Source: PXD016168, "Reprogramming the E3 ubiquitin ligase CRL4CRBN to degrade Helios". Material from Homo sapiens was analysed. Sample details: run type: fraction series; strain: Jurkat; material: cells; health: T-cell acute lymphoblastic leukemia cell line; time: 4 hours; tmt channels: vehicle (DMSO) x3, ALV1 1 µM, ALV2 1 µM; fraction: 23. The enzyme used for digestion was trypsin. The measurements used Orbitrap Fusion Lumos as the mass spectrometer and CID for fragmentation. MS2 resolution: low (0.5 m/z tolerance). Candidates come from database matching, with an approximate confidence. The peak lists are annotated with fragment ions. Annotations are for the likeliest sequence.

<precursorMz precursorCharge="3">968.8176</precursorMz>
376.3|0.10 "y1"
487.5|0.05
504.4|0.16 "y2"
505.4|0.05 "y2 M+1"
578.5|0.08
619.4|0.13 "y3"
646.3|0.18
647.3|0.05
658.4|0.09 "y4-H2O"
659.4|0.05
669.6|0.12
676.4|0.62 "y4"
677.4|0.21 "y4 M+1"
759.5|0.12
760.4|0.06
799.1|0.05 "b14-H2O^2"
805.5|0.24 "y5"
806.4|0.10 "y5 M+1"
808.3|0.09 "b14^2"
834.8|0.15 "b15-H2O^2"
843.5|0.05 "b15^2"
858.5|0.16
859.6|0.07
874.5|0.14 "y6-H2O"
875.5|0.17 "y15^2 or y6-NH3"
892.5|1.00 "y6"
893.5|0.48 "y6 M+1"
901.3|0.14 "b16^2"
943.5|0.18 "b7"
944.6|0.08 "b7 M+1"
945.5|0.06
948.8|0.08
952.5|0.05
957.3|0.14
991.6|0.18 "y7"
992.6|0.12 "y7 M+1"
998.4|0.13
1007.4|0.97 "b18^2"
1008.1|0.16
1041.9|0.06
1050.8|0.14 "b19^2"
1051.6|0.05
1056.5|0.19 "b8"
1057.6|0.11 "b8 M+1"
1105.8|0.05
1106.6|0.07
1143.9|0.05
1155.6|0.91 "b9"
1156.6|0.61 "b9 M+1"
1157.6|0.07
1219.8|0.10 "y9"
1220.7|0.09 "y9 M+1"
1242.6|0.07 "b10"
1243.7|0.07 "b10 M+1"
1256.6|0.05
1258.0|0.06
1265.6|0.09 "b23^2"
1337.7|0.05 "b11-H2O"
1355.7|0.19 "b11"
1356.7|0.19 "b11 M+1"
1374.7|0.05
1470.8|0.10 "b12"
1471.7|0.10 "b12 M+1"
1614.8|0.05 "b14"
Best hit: [TMT6plex]-APDEDGELVSLDGSADLVSEGDQK[TMT6plex] [high]
Elemental formula: C116[13C]8H200N28[15N]2O49
Theoretical neutral mass: 2903.4290 Da
Precursor error: +0.7 ppm
Share of listed intensity explained: 80%
Bond coverage: 16 of 23
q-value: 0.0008
Protein match: Calmodulin-regulated spectrin-associated protein 1 (CAMSAP1, Q5T5Y3)
Observed mass: 2903.431 Da
Order taken from the database: A1-E7, G13-S14